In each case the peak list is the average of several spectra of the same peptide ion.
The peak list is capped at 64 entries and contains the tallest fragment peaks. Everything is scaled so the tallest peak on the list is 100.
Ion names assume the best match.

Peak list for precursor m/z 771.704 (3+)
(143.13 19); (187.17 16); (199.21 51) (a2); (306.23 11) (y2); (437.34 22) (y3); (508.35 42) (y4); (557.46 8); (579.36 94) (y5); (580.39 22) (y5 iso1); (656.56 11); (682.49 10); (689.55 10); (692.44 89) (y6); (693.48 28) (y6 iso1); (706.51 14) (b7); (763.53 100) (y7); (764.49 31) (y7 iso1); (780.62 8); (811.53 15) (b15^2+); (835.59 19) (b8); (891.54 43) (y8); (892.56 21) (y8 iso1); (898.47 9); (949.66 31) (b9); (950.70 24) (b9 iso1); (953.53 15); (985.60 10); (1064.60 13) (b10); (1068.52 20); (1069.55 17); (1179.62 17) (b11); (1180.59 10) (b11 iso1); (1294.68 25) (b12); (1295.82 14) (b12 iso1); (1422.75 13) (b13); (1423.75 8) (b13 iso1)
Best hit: LLGITHAENDDDQQAIAAMMR
Confidence in the match: 99%
Alternative assignments: n/a
Calculated mass: 2312.0889 Da
Backbone bonds with an ion: 13 of 20
Order not fixed by the main ion series: L1-A7, M20-R21

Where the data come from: This sample is of Zea mays origin. The technique used to fragment the peptides was HCD. Fragment m/z values are accurate only to about 0.5.